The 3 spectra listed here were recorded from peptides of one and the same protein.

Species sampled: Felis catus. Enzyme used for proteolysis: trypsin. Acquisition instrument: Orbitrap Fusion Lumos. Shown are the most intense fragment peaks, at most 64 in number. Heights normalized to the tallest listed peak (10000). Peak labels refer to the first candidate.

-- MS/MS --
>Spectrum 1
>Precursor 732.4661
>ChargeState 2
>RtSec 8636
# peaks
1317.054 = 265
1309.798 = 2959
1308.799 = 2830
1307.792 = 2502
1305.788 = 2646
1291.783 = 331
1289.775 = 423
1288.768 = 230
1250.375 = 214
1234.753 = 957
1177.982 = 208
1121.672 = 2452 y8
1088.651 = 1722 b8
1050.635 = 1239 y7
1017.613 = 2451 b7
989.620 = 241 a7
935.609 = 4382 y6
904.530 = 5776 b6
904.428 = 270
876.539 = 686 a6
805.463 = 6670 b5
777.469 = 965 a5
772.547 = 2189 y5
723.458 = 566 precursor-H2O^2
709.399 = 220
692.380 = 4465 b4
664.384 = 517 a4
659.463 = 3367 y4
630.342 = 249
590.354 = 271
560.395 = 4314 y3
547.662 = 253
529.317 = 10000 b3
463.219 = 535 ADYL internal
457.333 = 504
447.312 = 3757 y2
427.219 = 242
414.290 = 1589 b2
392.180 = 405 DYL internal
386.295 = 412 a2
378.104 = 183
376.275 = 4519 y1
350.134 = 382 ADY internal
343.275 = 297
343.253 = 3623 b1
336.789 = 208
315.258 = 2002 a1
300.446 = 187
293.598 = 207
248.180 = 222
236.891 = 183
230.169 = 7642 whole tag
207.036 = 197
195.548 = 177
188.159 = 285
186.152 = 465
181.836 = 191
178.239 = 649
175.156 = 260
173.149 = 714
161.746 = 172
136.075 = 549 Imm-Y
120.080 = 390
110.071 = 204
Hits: {"(+229.16)-LADYLVLAK(+229.16)": "99%"}

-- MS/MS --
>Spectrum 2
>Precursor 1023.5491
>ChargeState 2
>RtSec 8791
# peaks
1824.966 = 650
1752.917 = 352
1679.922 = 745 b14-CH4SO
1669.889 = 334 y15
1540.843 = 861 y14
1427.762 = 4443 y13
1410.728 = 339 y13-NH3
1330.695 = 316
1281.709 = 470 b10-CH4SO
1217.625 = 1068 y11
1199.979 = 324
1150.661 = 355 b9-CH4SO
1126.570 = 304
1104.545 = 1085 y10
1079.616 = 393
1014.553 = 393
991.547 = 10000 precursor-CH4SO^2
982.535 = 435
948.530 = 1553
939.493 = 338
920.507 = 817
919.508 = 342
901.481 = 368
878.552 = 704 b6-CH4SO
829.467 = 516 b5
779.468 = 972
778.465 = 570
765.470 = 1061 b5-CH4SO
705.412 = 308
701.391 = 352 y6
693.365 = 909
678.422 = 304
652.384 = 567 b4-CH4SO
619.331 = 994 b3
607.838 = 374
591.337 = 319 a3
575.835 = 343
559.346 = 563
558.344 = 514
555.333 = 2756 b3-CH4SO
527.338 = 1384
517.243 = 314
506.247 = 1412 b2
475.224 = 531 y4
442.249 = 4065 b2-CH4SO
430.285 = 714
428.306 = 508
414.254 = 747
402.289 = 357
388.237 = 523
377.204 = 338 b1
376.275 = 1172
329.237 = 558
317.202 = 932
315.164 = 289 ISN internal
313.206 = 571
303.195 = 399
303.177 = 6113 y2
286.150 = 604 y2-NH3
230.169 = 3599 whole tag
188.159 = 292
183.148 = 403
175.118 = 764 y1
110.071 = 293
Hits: {"(+229.16)-M(+15.99)ELPIISNAMLIGDQR": "99%"}

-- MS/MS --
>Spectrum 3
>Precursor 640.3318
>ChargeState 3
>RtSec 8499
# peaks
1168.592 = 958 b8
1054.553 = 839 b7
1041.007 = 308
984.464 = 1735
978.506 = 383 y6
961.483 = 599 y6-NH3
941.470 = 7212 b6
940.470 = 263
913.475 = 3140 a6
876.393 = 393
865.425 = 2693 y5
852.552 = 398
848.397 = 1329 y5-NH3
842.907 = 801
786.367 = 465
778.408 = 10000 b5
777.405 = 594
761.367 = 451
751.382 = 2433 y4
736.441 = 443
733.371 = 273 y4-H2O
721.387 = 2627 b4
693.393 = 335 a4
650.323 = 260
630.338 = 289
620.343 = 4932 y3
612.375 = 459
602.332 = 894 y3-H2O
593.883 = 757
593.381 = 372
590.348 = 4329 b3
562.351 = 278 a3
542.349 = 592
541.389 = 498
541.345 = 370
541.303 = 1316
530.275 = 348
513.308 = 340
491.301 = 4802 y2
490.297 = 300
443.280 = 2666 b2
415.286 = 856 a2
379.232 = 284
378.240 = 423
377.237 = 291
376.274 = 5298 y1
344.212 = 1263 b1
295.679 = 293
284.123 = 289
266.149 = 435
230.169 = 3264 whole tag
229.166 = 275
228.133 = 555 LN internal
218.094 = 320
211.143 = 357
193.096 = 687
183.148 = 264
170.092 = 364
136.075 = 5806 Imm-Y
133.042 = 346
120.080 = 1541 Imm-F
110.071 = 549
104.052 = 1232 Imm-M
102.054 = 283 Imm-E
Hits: {"(+229.16)-NVFMGYLNMEDK(+229.16)": "99%"}

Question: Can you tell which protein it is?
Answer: Long-chain-fatty-acid--CoA ligase ACSBG1 (ACSBG1, A0ABI7Z3X1).

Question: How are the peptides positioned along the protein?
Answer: LADYLVLAK (495-503), NVFMGYLNMEDK (592-603), MELPIISNAMLIGDQR (657-672).

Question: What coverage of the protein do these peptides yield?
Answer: The covered part amounts to 37 of 792 residues (5%).